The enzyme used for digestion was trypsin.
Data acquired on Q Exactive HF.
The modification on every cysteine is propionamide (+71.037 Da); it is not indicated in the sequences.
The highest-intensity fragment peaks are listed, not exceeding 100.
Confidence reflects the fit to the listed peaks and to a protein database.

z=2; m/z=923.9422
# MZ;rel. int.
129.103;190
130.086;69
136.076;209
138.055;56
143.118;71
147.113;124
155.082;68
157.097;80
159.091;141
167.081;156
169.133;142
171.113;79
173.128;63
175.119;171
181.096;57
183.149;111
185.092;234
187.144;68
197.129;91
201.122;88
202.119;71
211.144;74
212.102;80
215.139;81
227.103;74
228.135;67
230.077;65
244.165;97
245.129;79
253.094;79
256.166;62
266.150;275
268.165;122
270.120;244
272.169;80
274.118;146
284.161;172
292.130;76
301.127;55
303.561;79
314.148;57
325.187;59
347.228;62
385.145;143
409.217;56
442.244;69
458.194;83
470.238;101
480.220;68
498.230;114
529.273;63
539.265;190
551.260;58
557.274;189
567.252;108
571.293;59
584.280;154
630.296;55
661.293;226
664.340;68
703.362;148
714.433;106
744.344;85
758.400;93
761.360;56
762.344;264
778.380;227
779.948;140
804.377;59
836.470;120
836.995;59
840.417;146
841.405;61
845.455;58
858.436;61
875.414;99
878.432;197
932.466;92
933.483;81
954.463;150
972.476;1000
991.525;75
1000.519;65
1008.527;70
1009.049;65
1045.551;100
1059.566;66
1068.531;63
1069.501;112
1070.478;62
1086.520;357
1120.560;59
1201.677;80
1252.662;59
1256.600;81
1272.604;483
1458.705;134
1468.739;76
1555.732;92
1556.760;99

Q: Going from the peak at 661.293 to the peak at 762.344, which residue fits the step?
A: The interval measures 101.051 and matches threonine (T), residue mass 101.048.

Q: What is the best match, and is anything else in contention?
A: GSFPSVWNPITYLDHN
Confidence: 99%

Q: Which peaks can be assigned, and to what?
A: 270.120 [y2], 385.145 [y3], 498.230 [y4], 661.293 [y5], 762.344 [y6], 1086.520 [y9], 1272.604 [y10], 1458.705 [y12], 1555.732 [y13], 778.380 [y13++], 292.130 [b3], 761.360 [b7], 875.414 [b8], 253.094 [y2-NH3], 480.220 [y4-H2O], 744.344 [y6-H2O], 1069.501 [y9-NH3], 274.118 [b3-H2O], 557.274 [b6-H2O], 1068.531 [b10-NH3], 157.097 [internal-PS-CO], 167.081 [internal-PS-H2O], 183.149 [internal-PI-CO], 185.092 [internal-PS], 187.144 [internal-IT-CO], 197.129 [internal-IT-H2O], 211.144 [internal-PI], 212.102 [internal-NP], 215.139 [internal-IT], 245.129 [internal-FP], 266.150 [internal-PSV-H2O], 284.161 [internal-PSV], 301.127 [internal-WN], 325.187 [internal-NPI], 470.238 [internal-PSVW], 584.280 [internal-PSVWN], 703.362 [internal-PITYLD], 136.076 [Imm-Y], 159.091 [Imm-W]

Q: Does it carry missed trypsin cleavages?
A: Zero.